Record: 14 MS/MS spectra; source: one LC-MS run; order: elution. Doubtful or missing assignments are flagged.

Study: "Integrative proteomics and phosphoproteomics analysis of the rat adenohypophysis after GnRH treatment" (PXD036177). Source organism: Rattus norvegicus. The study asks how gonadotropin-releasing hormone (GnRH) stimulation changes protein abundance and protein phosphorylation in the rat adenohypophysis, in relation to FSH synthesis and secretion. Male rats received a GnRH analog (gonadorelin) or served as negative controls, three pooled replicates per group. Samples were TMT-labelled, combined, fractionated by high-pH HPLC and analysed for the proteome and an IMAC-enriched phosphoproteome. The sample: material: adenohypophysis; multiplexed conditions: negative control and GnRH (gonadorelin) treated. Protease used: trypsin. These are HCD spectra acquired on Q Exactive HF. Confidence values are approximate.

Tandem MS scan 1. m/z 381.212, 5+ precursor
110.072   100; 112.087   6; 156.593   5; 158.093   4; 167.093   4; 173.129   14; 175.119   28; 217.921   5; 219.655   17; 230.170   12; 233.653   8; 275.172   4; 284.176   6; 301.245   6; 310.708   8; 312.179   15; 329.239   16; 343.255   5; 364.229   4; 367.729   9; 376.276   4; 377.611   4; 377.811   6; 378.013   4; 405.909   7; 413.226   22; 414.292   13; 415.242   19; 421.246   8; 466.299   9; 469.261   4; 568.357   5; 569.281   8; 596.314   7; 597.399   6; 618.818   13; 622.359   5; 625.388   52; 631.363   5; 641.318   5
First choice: (+229.16)-VHTVVDRPQPMTHR 99%
Monoisotopic mass: 1901.0257 Da; Bonds covered: 9 of 13; Organism: Rattus norvegicus; Measured neutral mass: 1901.024 Da
Fragment assignments:
110.072   100 H immonium; 112.087   6 R-NH3 immonium; 156.593   5 y2++; 158.093   4 y1-NH3; 167.093   4 unknown; 173.129   14 unknown; 175.119   28 y1; 217.921   5 unknown; 219.655   17 unknown; 230.170   12 cleaved tag; 233.653   8 b2++; 275.172   4 b3-H2O++; 284.176   6 b3++; 301.245   6 a1; 310.708   8 unknown; 312.179   15 y2; 329.239   16 b1; 343.255   5 unknown; 364.229   4 unknown; 367.729   9 unknown; 376.276   4 unknown; 377.611   4 precursor-H2O^5; 377.811   6 precursor-NH3^5; 378.013   4 precursor-NH3^5 iso1; 405.909   7 unknown; 413.226   22 y3; 414.292   13 unknown; 415.242   19 unknown; 421.246   8 b9+++; 466.299   9 b2; 469.261   4 unknown; 568.357   5 unknown; 569.281   8 y9++; 596.314   7 unknown; 597.399   6 unknown; 618.818   13 y10++; 622.359   5 b9-H2O++; 625.388   52 unknown; 631.363   5 b9++; 641.318   5 y5

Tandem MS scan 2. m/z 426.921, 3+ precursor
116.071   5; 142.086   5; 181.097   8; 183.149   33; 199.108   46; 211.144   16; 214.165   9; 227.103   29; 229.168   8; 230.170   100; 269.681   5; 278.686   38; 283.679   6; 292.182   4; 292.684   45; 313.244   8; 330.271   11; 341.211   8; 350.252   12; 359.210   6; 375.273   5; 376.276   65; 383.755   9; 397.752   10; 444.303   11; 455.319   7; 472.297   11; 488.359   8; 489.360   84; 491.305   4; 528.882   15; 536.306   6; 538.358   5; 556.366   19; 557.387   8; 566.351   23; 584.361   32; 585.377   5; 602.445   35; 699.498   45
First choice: (+229.16)-EILGTC(+57.02)K(+229.16) 90%
Monoisotopic mass: 1277.7419 Da; Bonds covered: 5 of 6; Organism: Rattus norvegicus; Measured neutral mass: 1277.741 Da
Fragment assignments:
116.071   5 unknown; 142.086   5 unknown; 181.097   8 unknown; 183.149   33 unknown; 199.108   46 unknown; 211.144   16 unknown; 214.165   9 unknown; 227.103   29 unknown; 229.168   8 unknown; 230.170   100 cleaved tag; 269.681   5 unknown; 278.686   38 unknown; 283.679   6 unknown; 292.182   4 unknown; 292.684   45 unknown; 313.244   8 unknown; 330.271   11 unknown; 341.211   8 unknown; 350.252   12 unknown; 359.210   6 b1; 375.273   5 unknown; 376.276   65 y1; 383.755   9 unknown; 397.752   10 unknown; 444.303   11 a2; 455.319   7 unknown; 472.297   11 b2; 488.359   8 unknown; 489.360   84 unknown; 491.305   4 unknown; 528.882   15 unknown; 536.306   6 y2; 538.358   5 unknown; 556.366   19 unknown; 557.387   8 a3; 566.351   23 unknown; 584.361   32 unknown; 585.377   5 b3; 602.445   35 unknown; 699.498   45 unknown

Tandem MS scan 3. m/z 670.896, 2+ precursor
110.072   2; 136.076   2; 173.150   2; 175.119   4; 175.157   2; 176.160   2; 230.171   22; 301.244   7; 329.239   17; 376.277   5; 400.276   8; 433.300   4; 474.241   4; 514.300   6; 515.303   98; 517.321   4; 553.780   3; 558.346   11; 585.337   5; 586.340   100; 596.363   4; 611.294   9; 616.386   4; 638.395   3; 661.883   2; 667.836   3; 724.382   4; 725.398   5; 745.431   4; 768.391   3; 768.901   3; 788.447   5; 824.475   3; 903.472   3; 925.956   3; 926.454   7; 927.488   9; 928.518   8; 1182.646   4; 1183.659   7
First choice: (+229.16)-SSLVEYGK(+229.16) 90%
Monoisotopic mass: 1339.7753 Da; Bonds covered: 5 of 7; Organism: Rattus norvegicus; Measured neutral mass: 1339.777 Da
Fragment assignments:
110.072   2 unknown; 136.076   2 Y immonium; 173.150   2 unknown; 175.119   4 unknown; 175.157   2 unknown; 176.160   2 unknown; 230.171   22 cleaved tag; 301.244   7 unknown; 329.239   17 unknown; 376.277   5 y1; 400.276   8 unknown; 433.300   4 y2; 474.241   4 unknown; 514.300   6 unknown; 515.303   98 unknown; 517.321   4 b3; 553.780   3 unknown; 558.346   11 unknown; 585.337   5 unknown; 586.340   100 unknown; 596.363   4 y3; 611.294   9 unknown; 616.386   4 b4; 638.395   3 unknown; 661.883   2 unknown; 667.836   3 unknown; 724.382   4 unknown; 725.398   5 unknown; 745.431   4 b5; 768.391   3 unknown; 768.901   3 unknown; 788.447   5 unknown; 824.475   3 y5; 903.472   3 unknown; 925.956   3 unknown; 926.454   7 unknown; 927.488   9 unknown; 928.518   8 unknown; 1182.646   4 unknown; 1183.659   7 unknown

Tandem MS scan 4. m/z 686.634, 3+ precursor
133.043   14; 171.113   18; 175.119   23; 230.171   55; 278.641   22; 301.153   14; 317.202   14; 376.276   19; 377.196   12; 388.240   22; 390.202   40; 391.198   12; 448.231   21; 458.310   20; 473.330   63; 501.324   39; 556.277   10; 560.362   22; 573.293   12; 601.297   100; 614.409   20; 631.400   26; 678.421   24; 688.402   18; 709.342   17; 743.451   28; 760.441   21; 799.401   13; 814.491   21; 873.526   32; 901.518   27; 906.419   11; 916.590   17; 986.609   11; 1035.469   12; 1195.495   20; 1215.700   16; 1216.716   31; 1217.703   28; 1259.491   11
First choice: (+229.16)-C(+57.02)PNPTC(+57.02)ENM(+15.99)NFSWR 90%
Monoisotopic mass: 2056.8756 Da; Bonds covered: 6 of 13; Measured neutral mass: 2056.880 Da
Fragment assignments:
133.043   14 C(cam) immonium; 171.113   18 unknown; 175.119   23 y1; 230.171   55 cleaved tag; 278.641   22 unknown; 301.153   14 unknown; 317.202   14 unknown; 376.276   19 unknown; 377.196   12 unknown; 388.240   22 unknown; 390.202   40 b1; 391.198   12 unknown; 448.231   21 y3; 458.310   20 unknown; 473.330   63 unknown; 501.324   39 unknown; 556.277   10 unknown; 560.362   22 unknown; 573.293   12 unknown; 601.297   100 b3; 614.409   20 unknown; 631.400   26 unknown; 678.421   24 unknown; 688.402   18 unknown; 709.342   17 y5; 743.451   28 unknown; 760.441   21 unknown; 799.401   13 b5; 814.491   21 unknown; 873.526   32 unknown; 901.518   27 unknown; 906.419   11 y7-CH4SO; 916.590   17 unknown; 986.609   11 unknown; 1035.469   12 y8-CH4SO; 1195.495   20 y9-CH4SO; 1215.700   16 unknown; 1216.716   31 unknown; 1217.703   28 unknown; 1259.491   11 y9
Probably co-isolated: (+229.16)-SAILEASPK(+229.16)/2 at m/z 687.42, with y1 376.276, b2 388.240, y2 473.330, b3 501.324, y3 560.362, b4 614.409, y4 631.400, b5 743.451, y5 760.441, b6 814.491, y6 873.526, b7 901.518, y7 986.609

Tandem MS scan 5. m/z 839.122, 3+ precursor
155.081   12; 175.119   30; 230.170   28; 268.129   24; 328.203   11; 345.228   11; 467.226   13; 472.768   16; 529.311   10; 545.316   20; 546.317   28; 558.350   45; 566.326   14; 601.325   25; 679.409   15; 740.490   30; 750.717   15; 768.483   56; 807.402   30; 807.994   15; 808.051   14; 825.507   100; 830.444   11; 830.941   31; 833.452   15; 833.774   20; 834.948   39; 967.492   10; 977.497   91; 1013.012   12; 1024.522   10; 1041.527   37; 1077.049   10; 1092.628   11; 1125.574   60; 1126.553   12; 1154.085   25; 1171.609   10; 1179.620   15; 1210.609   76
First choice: (+229.16)-AQHLHQLAADTYK(+229.16)EFER 90%
Monoisotopic mass: 2514.3385 Da; Bonds covered: 6 of 16; Organism: Rattus norvegicus; Measured neutral mass: 2514.344 Da
Fragment assignments:
155.081   12 unknown; 175.119   30 y1; 230.170   28 cleaved tag; 268.129   24 unknown; 328.203   11 unknown; 345.228   11 unknown; 467.226   13 unknown; 472.768   16 b6++; 529.311   10 b7++; 545.316   20 unknown; 546.317   28 unknown; 558.350   45 unknown; 566.326   14 b3; 601.325   25 y7++; 679.409   15 b4; 740.490   30 unknown; 750.717   15 unknown; 768.483   56 unknown; 807.402   30 unknown; 807.994   15 unknown; 808.051   14 unknown; 825.507   100 unknown; 830.444   11 unknown; 830.941   31 unknown; 833.452   15 precursor-NH3+++; 833.774   20 unknown; 834.948   39 unknown; 967.492   10 unknown; 977.497   91 unknown; 1013.012   12 unknown; 1024.522   10 unknown; 1041.527   37 unknown; 1077.049   10 unknown; 1092.628   11 unknown; 1125.574   60 unknown; 1126.553   12 unknown; 1154.085   25 unknown; 1171.609   10 unknown; 1179.620   15 unknown; 1210.609   76 unknown

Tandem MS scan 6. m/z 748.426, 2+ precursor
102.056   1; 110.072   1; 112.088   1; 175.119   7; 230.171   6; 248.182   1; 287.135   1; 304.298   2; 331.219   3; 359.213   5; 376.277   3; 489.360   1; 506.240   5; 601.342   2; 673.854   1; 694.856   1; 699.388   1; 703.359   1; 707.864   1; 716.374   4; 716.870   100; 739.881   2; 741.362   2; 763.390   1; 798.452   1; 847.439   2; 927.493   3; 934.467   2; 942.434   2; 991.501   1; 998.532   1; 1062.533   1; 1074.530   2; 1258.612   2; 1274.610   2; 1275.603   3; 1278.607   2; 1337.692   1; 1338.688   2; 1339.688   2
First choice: (+229.16)-ELEYNEIK(+229.16) 90%
Monoisotopic mass: 1494.8336 Da; Bonds covered: 4 of 7; Organism: Rattus norvegicus; Measured neutral mass: 1494.837 Da
Fragment assignments:
102.056   1 E immonium; 110.072   1 unknown; 112.088   1 unknown; 175.119   7 unknown; 230.171   6 cleaved tag; 248.182   1 unknown; 287.135   1 unknown; 304.298   2 unknown; 331.219   3 a1; 359.213   5 b1; 376.277   3 y1; 489.360   1 y2; 506.240   5 unknown; 601.342   2 b3; 673.854   1 unknown; 694.856   1 unknown; 699.388   1 unknown; 703.359   1 unknown; 707.864   1 unknown; 716.374   4 unknown; 716.870   100 unknown; 739.881   2 unknown; 741.362   2 unknown; 763.390   1 unknown; 798.452   1 unknown; 847.439   2 unknown; 927.493   3 unknown; 934.467   2 unknown; 942.434   2 unknown; 991.501   1 unknown; 998.532   1 unknown; 1062.533   1 unknown; 1074.530   2 unknown; 1258.612   2 unknown; 1274.610   2 unknown; 1275.603   3 unknown; 1278.607   2 unknown; 1337.692   1 unknown; 1338.688   2 unknown; 1339.688   2 unknown
Probably co-isolated: (+229.16)-EGM(+15.99)SIVEAMER/2 at m/z 748.87, with y1 175.119, y4 506.240, b5 763.390, y7 847.439, y8 934.467, b7 991.501, b8 1062.533

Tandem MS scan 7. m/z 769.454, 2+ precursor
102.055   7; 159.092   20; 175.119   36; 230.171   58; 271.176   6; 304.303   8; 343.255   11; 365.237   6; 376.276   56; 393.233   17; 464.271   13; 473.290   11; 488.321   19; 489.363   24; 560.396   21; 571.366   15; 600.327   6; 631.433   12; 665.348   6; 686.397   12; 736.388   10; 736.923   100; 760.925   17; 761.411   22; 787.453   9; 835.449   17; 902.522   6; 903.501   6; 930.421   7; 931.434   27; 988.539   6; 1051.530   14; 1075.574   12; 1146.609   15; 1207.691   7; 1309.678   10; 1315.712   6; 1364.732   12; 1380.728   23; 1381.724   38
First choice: (+229.16)-TAAYVNAIEK(+229.16) 90%
Monoisotopic mass: 1536.8917 Da; Bonds covered: 3 of 9; Measured neutral mass: 1536.893 Da
Fragment assignments:
102.055   7 E immonium; 159.092   20 unknown; 175.119   36 unknown; 230.171   58 cleaved tag; 271.176   6 unknown; 304.303   8 unknown; 343.255   11 unknown; 365.237   6 unknown; 376.276   56 y1; 393.233   17 y5-H2O++; 464.271   13 unknown; 473.290   11 b3; 488.321   19 unknown; 489.363   24 unknown; 560.396   21 unknown; 571.366   15 unknown; 600.327   6 unknown; 631.433   12 unknown; 665.348   6 unknown; 686.397   12 unknown; 736.388   10 unknown; 736.923   100 unknown; 760.925   17 precursor-NH3++; 761.411   22 unknown; 787.453   9 unknown; 835.449   17 unknown; 902.522   6 unknown; 903.501   6 unknown; 930.421   7 unknown; 931.434   27 unknown; 988.539   6 unknown; 1051.530   14 unknown; 1075.574   12 unknown; 1146.609   15 unknown; 1207.691   7 y9; 1309.678   10 unknown; 1315.712   6 unknown; 1364.732   12 unknown; 1380.728   23 unknown; 1381.724   38 unknown
Probably co-isolated: (+229.16)-YASNAVSESLIR/2 at m/z 769.92, with y1 175.119, b2 464.271, y4 488.321, b4 665.348, b5 736.388, b6 835.449, y9 988.539, b8 1051.530, y10 1075.574, y11 1146.609, b11 1364.732

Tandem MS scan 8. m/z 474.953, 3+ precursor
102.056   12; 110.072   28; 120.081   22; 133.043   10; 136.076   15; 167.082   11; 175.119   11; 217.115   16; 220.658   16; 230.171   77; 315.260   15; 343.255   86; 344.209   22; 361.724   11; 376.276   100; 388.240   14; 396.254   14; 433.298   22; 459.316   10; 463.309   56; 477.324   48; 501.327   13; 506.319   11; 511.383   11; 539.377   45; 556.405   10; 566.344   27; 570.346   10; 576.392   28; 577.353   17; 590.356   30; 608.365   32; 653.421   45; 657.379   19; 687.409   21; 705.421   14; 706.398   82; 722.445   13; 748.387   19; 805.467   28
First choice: (+229.16)-SALSC(+57.02)VISK(+229.16) 99%
Monoisotopic mass: 1421.8318 Da; Bonds covered: 6 of 8; Organism: Rattus norvegicus; Measured neutral mass: 1421.837 Da
Fragment assignments:
102.056   12 unknown; 110.072   28 unknown; 120.081   22 unknown; 133.043   10 C(cam) immonium; 136.076   15 unknown; 167.082   11 unknown; 175.119   11 unknown; 217.115   16 unknown; 220.658   16 unknown; 230.171   77 cleaved tag; 315.260   15 unknown; 343.255   86 unknown; 344.209   22 unknown; 361.724   11 unknown; 376.276   100 y1; 388.240   14 b2; 396.254   14 unknown; 433.298   22 unknown; 459.316   10 unknown; 463.309   56 y2; 477.324   48 unknown; 501.327   13 b3; 506.319   11 unknown; 511.383   11 unknown; 539.377   45 unknown; 556.405   10 unknown; 566.344   27 unknown; 570.346   10 b4-H2O; 576.392   28 y3; 577.353   17 unknown; 590.356   30 unknown; 608.365   32 unknown; 653.421   45 unknown; 657.379   19 unknown; 687.409   21 unknown; 705.421   14 unknown; 706.398   82 unknown; 722.445   13 unknown; 748.387   19 b5; 805.467   28 unknown

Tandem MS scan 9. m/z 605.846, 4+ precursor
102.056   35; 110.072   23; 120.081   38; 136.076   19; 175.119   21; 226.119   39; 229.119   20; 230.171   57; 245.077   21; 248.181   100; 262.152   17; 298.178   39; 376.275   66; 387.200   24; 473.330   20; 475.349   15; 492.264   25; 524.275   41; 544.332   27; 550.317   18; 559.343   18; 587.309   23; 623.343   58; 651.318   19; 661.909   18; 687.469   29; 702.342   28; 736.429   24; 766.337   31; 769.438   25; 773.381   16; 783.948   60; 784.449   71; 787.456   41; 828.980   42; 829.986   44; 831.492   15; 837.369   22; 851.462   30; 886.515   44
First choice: (+229.16)-TPLENVPGNLSPIK(+229.16)DPDR 60%; something else 40%
Measured neutral mass: 2419.355 Da
Fragment assignments:
102.056   35 E immonium; 110.072   23 unknown; 120.081   38 unknown; 136.076   19 unknown; 175.119   21 y1; 226.119   39 unknown; 229.119   20 unknown; 230.171   57 cleaved tag; 245.077   21 unknown; 248.181   100 unknown; 262.152   17 unknown; 298.178   39 unknown; 376.275   66 unknown; 387.200   24 y3; 473.330   20 unknown; 475.349   15 unknown; 492.264   25 unknown; 524.275   41 unknown; 544.332   27 unknown; 550.317   18 unknown; 559.343   18 unknown; 587.309   23 unknown; 623.343   58 unknown; 651.318   19 unknown; 661.909   18 unknown; 687.469   29 unknown; 702.342   28 unknown; 736.429   24 unknown; 766.337   31 unknown; 769.438   25 y12++; 773.381   16 unknown; 783.948   60 unknown; 784.449   71 b5; 787.456   41 unknown; 828.980   42 unknown; 829.986   44 unknown; 831.492   15 unknown; 837.369   22 unknown; 851.462   30 unknown; 886.515   44 unknown
Probably co-isolated: (+229.16)-M(+15.99)FVLDEADEM(+15.99)LSR/3 at m/z 606.30, with y2 262.152, b2 524.275, b3 623.343, y5 651.318, b4 736.429, y6 766.337

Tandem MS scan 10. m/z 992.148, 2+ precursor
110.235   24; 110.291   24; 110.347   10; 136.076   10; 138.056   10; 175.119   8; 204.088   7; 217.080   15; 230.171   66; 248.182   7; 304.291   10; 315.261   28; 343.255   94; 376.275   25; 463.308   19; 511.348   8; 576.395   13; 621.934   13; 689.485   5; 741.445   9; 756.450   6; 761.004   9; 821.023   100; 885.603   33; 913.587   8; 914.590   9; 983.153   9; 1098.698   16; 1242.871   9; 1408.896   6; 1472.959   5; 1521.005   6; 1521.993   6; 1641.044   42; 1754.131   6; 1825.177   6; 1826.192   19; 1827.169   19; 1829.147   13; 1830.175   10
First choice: (+229.16)-LPATEK(+229.16)PVLLSK(+229.16) 99%
Monoisotopic mass: 1982.2748 Da; Bonds covered: 8 of 11; Organism: Rattus norvegicus; Measured neutral mass: 1982.281 Da
Fragment assignments:
110.235   24 unknown; 110.291   24 unknown; 110.347   10 unknown; 136.076   10 unknown; 138.056   10 unknown; 175.119   8 unknown; 204.088   7 unknown; 217.080   15 unknown; 230.171   66 cleaved tag; 248.182   7 unknown; 304.291   10 unknown; 315.261   28 a1; 343.255   94 b1; 376.275   25 y1; 463.308   19 y2; 511.348   8 b3; 576.395   13 y3; 621.934   13 y7++; 689.485   5 y4; 741.445   9 b5; 756.450   6 int(PATEK(+229.16)); 761.004   9 b10++; 821.023   100 y11++; 885.603   33 y6; 913.587   8 unknown; 914.590   9 unknown; 983.153   9 precursor-H2O++; 1098.698   16 b6; 1242.871   9 y7; 1408.896   6 unknown; 1472.959   5 y9; 1521.005   6 b10; 1521.993   6 unknown; 1641.044   42 y11; 1754.131   6 unknown; 1825.177   6 unknown; 1826.192   19 unknown; 1827.169   19 unknown; 1829.147   13 unknown; 1830.175   10 unknown

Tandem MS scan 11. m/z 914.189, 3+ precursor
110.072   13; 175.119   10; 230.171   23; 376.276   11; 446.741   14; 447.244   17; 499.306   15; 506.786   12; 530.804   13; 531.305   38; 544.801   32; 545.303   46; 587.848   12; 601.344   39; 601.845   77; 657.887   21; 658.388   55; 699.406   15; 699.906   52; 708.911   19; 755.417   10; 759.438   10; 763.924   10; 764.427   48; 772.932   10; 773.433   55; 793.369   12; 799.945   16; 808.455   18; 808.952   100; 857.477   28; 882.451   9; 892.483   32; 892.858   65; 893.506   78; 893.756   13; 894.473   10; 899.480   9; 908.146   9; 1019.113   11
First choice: (+229.16)-TAGPQSQLLAGIVVDK(+229.16)PPSTM(+15.99)R 90%
Monoisotopic mass: 2739.5359 Da; Bonds covered: 6 of 21; Organism: Rattus norvegicus; Measured neutral mass: 2739.545 Da
Fragment assignments:
110.072   13 unknown; 175.119   10 y1; 230.171   23 cleaved tag; 376.276   11 unknown; 446.741   14 unknown; 447.244   17 unknown; 499.306   15 y7-CH4SO++; 506.786   12 unknown; 530.804   13 unknown; 531.305   38 y7++; 544.801   32 unknown; 545.303   46 unknown; 587.848   12 unknown; 601.344   39 unknown; 601.845   77 unknown; 657.887   21 unknown; 658.388   55 unknown; 699.406   15 unknown; 699.906   52 unknown; 708.911   19 unknown; 755.417   10 unknown; 759.438   10 unknown; 763.924   10 y12-H2O++; 764.427   48 y12-NH3++; 772.932   10 y12++; 773.433   55 unknown; 793.369   12 unknown; 799.945   16 y13-NH3++; 808.455   18 y13++; 808.952   100 unknown; 857.477   28 unknown; 882.451   9 b7-NH3; 892.483   32 unknown; 892.858   65 precursor-CH4SO+++; 893.506   78 unknown; 893.756   13 unknown; 894.473   10 unknown; 899.480   9 b7; 908.146   9 unknown; 1019.113   11 b16++

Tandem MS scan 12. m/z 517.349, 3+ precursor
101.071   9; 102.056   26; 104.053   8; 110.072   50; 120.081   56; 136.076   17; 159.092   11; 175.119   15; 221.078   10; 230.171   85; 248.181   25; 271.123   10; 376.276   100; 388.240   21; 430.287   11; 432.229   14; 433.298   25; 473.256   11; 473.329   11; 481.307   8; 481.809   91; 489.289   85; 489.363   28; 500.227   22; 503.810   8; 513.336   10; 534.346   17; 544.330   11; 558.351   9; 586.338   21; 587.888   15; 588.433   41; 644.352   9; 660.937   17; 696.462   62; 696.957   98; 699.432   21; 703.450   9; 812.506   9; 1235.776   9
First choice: (+229.16)-FK(+229.16)LDVLK(+229.16) 90%
Monoisotopic mass: 1549.0212 Da; Bonds covered: 4 of 6; Organism: Rattus norvegicus; Measured neutral mass: 1549.025 Da
Fragment assignments:
101.071   9 unknown; 102.056   26 unknown; 104.053   8 unknown; 110.072   50 unknown; 120.081   56 F immonium; 136.076   17 unknown; 159.092   11 unknown; 175.119   15 unknown; 221.078   10 unknown; 230.171   85 cleaved tag; 248.181   25 unknown; 271.123   10 unknown; 376.276   100 y1; 388.240   21 unknown; 430.287   11 unknown; 432.229   14 unknown; 433.298   25 unknown; 473.256   11 unknown; 473.329   11 unknown; 481.307   8 unknown; 481.809   91 b4++; 489.289   85 unknown; 489.363   28 y2; 500.227   22 unknown; 503.810   8 unknown; 513.336   10 unknown; 534.346   17 unknown; 544.330   11 unknown; 558.351   9 unknown; 586.338   21 unknown; 587.888   15 b6++; 588.433   41 y3; 644.352   9 unknown; 660.937   17 unknown; 696.462   62 unknown; 696.957   98 unknown; 699.432   21 unknown; 703.450   9 y4; 812.506   9 unknown; 1235.776   9 unknown

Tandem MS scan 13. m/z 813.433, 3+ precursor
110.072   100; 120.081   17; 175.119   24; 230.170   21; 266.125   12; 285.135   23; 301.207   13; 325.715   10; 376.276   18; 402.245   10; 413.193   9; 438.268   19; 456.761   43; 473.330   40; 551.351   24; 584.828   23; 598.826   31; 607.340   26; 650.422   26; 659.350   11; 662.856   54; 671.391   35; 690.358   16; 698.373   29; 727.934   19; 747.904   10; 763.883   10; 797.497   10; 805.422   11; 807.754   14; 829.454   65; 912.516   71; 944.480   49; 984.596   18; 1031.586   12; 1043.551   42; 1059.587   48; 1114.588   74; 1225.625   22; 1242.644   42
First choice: (+229.16)-AHLVFDFHQAVDGLQEVQR 99%
Monoisotopic mass: 2437.2705 Da; Bonds covered: 15 of 18; Organism: Rattus norvegicus; Measured neutral mass: 2437.277 Da
Fragment assignments:
110.072   100 H immonium; 120.081   17 F immonium; 175.119   24 y1; 230.170   21 cleaved tag; 266.125   12 int(HQ); 285.135   23 int(FH); 301.207   13 b1; 325.715   10 b4++; 376.276   18 unknown; 402.245   10 y3; 413.193   9 int(FHQ); 438.268   19 b2; 456.761   43 b6++; 473.330   40 unknown; 551.351   24 b3; 584.828   23 unknown; 598.826   31 b8++; 607.340   26 unknown; 650.422   26 b4; 659.350   11 y5; 662.856   54 b9++; 671.391   35 unknown; 690.358   16 y12++; 698.373   29 b10++; 727.934   19 unknown; 747.904   10 b11++; 763.883   10 y13++; 797.497   10 b5; 805.422   11 b12++; 807.754   14 precursor-NH3+++; 829.454   65 y7; 912.516   71 b6; 944.480   49 y8; 984.596   18 unknown; 1031.586   12 a7; 1043.551   42 y9; 1059.587   48 b7; 1114.588   74 y10; 1225.625   22 y11-NH3; 1242.644   42 y11

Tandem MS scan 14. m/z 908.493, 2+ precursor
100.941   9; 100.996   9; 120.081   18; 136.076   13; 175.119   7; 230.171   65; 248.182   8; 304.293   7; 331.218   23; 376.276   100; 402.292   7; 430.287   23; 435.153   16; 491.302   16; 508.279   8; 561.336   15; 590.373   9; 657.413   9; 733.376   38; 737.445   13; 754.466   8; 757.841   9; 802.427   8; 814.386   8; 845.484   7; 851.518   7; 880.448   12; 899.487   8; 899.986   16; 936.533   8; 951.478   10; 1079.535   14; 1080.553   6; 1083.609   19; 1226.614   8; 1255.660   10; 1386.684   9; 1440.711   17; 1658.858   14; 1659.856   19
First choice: (+229.16)-TVMGDFAQFVDK(+229.16) 99%
Monoisotopic mass: 1814.9643 Da; Bonds covered: 10 of 11; Organism: Rattus norvegicus; Measured neutral mass: 1814.971 Da
Fragment assignments:
100.941   9 unknown; 100.996   9 unknown; 120.081   18 F immonium; 136.076   13 unknown; 175.119   7 unknown; 230.171   65 cleaved tag; 248.182   8 unknown; 304.293   7 unknown; 331.218   23 b1; 376.276   100 y1; 402.292   7 a2; 430.287   23 b2; 435.153   16 unknown; 491.302   16 y2; 508.279   8 unknown; 561.336   15 b3; 590.373   9 y3; 657.413   9 unknown; 733.376   38 b5; 737.445   13 y4; 754.466   8 unknown; 757.841   9 unknown; 802.427   8 unknown; 814.386   8 unknown; 845.484   7 unknown; 851.518   7 unknown; 880.448   12 b6; 899.487   8 precursor-H2O++; 899.986   16 precursor-NH3++; 936.533   8 y6; 951.478   10 b7; 1079.535   14 b8; 1080.553   6 unknown; 1083.609   19 y7; 1226.614   8 b9; 1255.660   10 y9; 1386.684   9 y10; 1440.711   17 b11; 1658.858   14 unknown; 1659.856   19 unknown